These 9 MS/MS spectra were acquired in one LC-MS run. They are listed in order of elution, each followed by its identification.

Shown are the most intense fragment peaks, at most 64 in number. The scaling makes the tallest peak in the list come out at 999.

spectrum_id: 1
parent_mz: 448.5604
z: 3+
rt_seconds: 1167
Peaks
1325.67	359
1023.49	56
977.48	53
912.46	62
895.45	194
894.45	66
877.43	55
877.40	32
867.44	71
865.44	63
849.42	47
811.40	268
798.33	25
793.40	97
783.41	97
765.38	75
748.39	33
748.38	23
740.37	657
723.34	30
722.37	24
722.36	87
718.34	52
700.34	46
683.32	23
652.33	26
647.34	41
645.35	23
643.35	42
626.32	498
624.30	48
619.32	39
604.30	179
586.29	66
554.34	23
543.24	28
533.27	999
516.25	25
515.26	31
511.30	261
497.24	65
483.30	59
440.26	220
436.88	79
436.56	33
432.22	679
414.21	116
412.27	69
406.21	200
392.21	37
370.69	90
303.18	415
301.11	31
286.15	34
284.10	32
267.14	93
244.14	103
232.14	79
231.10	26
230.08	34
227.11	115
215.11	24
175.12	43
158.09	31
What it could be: {"SRPVADNATEAGR": "very high, 99%"}
Mass error: +0.3 ppm; Explained intensity: 80%; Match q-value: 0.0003; Measured neutral mass: 1342.659 Da
Ions assigned:
175.12 y1+
232.14 y2+
303.18 y3+
432.22 y4+
533.27 y5+
267.14 y5++
604.30 y6+
718.34 y7+
244.14 b2+
440.26 b4+
511.30 b5+
626.32 b6+
740.37 b7+
370.69 b7++
811.40 b8+
406.21 b8++
912.46 b9+
158.09 y1-NH3+
215.11 y2-NH3+
286.15 y3-NH3+
414.21 y4-H2O+
515.26 y5-H2O+
586.29 y6-H2O+
700.34 y7-H2O+
227.11 b2-NH3+
722.36 b7-H2O+
723.34 b7-NH3+
793.40 b8-H2O+
894.45 b9-H2O+
1023.49 b10-H2O+
412.27 a4+
483.30 a5+
783.41 a8+
230.08 DN internal
231.10 TE internal
301.11 ADN internal
497.24 PVADN internal

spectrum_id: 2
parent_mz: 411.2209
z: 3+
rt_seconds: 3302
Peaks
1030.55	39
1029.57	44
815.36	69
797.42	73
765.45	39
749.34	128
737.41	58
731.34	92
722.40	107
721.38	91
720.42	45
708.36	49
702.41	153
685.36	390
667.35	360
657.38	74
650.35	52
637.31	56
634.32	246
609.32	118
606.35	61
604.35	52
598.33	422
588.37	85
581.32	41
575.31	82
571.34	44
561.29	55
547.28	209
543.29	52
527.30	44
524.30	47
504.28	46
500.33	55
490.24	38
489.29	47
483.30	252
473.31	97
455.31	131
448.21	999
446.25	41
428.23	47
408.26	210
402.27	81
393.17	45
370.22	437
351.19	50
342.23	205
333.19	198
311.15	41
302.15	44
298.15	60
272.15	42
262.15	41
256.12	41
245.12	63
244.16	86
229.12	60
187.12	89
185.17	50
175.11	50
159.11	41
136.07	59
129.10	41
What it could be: {"RGGVIDSVDASR": "high, 90%"}
Mass error: +7.5 ppm; Explained intensity: 53%; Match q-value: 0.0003; Measured neutral mass: 1230.641 Da
Ions assigned:
262.15 y2+
333.19 y3+
448.21 y4+
547.28 y5+
749.34 y7+
370.22 b4+
483.30 b5+
598.33 b6+
685.36 b7+
245.12 y2-NH3+
731.34 y7-H2O+
667.35 b7-H2O+
342.23 a4+
229.12 ID internal

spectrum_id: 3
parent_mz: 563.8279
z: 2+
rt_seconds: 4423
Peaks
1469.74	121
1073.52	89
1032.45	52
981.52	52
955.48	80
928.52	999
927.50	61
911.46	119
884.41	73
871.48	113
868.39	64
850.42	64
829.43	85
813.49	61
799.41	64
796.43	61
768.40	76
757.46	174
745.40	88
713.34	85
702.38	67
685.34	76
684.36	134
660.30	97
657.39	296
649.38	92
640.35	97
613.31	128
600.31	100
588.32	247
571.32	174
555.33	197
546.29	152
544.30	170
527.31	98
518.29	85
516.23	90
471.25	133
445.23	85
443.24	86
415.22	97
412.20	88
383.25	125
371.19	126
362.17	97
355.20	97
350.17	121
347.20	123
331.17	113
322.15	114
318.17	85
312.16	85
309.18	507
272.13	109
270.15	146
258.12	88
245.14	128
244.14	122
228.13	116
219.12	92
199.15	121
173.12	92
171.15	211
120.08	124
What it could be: {"VVGDVLVNSPK": "very high, 99%"}
Mass error: +1.7 ppm; Explained intensity: 25%; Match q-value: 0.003; Measured neutral mass: 1125.641 Da
Ions assigned:
445.23 y4+
544.30 y5+
657.39 y6+
871.48 y8+
928.52 y9+
371.19 b4+
640.35 y6-NH3+
171.15 a2+

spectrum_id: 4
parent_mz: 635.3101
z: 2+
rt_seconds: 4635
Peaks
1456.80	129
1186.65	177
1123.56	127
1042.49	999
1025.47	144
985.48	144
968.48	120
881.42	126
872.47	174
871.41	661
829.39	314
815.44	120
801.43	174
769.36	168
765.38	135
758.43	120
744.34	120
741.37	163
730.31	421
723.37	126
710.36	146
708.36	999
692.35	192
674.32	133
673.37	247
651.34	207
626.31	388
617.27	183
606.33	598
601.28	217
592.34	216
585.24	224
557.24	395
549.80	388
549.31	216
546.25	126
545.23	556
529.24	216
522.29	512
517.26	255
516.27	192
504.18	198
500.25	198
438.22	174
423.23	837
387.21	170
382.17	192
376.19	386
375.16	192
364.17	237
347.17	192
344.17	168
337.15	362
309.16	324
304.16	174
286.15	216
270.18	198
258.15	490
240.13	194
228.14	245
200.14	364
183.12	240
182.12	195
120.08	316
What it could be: {"QVGNYGEVFEK": "very high, 99%"}
Mass error: +1.5 ppm; Explained intensity: 40%; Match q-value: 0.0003; Measured neutral mass: 1268.606 Da
Ions assigned:
423.23 y3+
522.29 y4+
651.34 y5+
708.36 y6+
985.48 y8+
1042.49 y9+
228.14 b2+
258.15 y2-H2O+
1123.56 y10-H2O+
382.17 b4-NH3+
545.23 b5-NH3+
829.39 b8-H2O+
200.14 a2+
626.31 p-H2O++
376.19 EVF internal
120.08 imm(F)

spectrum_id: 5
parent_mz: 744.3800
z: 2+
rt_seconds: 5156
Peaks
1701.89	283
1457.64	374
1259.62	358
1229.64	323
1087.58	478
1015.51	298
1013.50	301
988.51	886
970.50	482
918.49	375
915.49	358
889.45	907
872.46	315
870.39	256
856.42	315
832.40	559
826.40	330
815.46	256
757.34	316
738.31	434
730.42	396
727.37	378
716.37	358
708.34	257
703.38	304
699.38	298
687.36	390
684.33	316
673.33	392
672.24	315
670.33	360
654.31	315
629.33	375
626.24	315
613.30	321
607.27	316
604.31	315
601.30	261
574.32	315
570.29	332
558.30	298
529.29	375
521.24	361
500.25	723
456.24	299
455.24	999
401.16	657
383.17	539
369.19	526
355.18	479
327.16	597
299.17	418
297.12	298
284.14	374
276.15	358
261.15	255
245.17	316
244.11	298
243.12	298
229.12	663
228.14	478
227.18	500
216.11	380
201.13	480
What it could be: {"VEGDVVGTYLHGNK": "high, 90%"}
Mass error: +2.6 ppm; Explained intensity: 24%; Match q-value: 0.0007; Measured neutral mass: 1486.745 Da
Ions assigned:
455.24 y4+
889.45 y8+
988.51 y9+
1087.58 y10+
1259.62 y12+
229.12 b2+
401.16 b4+
970.50 y9-H2O+
1015.51 b10-H2O+
201.13 a2+

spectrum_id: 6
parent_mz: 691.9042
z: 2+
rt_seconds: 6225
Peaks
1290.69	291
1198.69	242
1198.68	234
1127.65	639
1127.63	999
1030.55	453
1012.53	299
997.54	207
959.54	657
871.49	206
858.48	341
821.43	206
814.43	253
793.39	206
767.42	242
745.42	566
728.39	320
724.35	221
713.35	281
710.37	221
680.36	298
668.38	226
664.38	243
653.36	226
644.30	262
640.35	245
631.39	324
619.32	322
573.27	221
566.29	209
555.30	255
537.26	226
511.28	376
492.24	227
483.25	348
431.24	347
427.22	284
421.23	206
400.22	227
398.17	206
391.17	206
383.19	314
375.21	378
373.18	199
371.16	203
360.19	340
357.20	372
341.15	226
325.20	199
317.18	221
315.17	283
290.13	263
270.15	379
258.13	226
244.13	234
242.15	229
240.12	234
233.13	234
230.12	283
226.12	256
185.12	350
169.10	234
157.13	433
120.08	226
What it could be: {"ALAPATLNTVAAAAK": "high, 90%"}
Mass error: +0.7 ppm; Explained intensity: 17%; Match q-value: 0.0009; Measured neutral mass: 1381.794 Da
Ions assigned:
631.39 y7+
745.42 y8+
959.54 y10+
1127.65 y12+
1198.68 y13+
728.39 y8-NH3+
157.13 a2+

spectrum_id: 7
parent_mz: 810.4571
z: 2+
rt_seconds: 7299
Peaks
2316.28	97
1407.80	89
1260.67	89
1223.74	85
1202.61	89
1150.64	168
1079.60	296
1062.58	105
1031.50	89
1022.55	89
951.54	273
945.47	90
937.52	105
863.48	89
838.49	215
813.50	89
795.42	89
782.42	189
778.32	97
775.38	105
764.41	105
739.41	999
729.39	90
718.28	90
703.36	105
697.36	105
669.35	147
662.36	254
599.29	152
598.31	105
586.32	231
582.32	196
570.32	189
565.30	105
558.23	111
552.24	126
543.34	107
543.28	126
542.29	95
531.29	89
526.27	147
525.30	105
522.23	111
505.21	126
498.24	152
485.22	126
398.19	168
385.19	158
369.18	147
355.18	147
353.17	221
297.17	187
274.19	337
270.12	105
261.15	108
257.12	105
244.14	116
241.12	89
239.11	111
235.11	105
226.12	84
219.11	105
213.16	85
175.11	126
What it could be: {"LVEGAAQLVPVGPDVR": "high, 90%"}
Mass error: -2.8 ppm; Explained intensity: 34%; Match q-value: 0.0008; Measured neutral mass: 1618.900 Da
Ions assigned:
274.19 y2+
543.28 y5+
739.41 y7+
838.49 y8+
951.54 y9+
1079.60 y10+
1150.64 y11+
213.16 b2+
669.35 b7+
782.42 b8+
526.27 y5-NH3+
1062.58 y10-NH3+
863.48 b9-H2O+

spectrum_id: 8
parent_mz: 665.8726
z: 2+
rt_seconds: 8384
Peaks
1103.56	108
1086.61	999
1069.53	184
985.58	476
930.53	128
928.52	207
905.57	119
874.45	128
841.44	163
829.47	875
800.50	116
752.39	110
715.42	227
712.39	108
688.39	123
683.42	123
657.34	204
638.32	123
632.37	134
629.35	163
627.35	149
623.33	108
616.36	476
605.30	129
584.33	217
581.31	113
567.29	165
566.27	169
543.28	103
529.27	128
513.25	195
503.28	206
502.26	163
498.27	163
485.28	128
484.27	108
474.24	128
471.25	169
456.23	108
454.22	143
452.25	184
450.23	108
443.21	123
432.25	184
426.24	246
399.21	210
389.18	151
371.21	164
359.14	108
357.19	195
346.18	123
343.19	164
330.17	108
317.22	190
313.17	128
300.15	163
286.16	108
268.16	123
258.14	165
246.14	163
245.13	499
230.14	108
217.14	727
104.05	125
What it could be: {"MLTGVNVLADAVK": "very high, 99%"}
Mass error: -1.5 ppm; Explained intensity: 41%; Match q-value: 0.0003; Measured neutral mass: 1329.731 Da
Ions assigned:
317.22 y3+
432.25 y4+
503.28 y5+
616.36 y6+
715.42 y7+
829.47 y8+
985.58 y10+
1086.61 y11+
245.13 b2+
346.18 b3+
485.28 y5-H2O+
217.14 a2+
104.05 imm(M)

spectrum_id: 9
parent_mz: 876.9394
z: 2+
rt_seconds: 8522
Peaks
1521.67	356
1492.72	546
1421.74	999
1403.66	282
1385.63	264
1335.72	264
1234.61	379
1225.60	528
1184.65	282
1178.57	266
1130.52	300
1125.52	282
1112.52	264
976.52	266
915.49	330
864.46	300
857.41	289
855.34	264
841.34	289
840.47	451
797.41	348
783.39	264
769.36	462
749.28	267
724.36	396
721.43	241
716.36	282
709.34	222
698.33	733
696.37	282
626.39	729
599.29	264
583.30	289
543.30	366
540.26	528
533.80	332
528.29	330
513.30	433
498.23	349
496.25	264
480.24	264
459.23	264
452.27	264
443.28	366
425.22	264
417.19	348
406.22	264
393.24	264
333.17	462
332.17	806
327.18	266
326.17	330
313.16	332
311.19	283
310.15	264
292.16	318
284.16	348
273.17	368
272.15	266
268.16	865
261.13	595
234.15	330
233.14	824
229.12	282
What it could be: {"M(ox)IAPVLDDIATTYEGK": "high, 85%"}
Mass error: -0.5 ppm; Explained intensity: 28%; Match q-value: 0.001; Measured neutral mass: 1751.864 Da
Ions assigned:
496.25 y4+
698.33 y6+
769.36 y7+
1112.52 y10+
1225.60 y11+
1421.74 y13+
1492.72 y14+
261.13 b2+
332.17 b3+
528.29 b5+
864.46 y8-H2O+
233.14 a2+

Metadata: Native proteomes of marine sediment microbial communities from sites along a latitudinal temperature gradient were analysed by shotgun proteomics. The study asks whether enzyme thermal adaptation to habitat temperature (mean annual temperature and variability) explains microbiome thermal plasticity. Sediment microbial proteins extracted, stacking SDS-PAGE gel, in-gel trypsin digestion, C18 StageTip desalting, nanoLC C18 (75 µm x 15 cm) on TripleTOF 5600, searched against site metagenomes. Conditions of this sample: organism: marine sediment microbial community; material: marine sediment proteome. The protease here was trypsin. The experiment used TripleTOF 5600 as its mass spectrometer.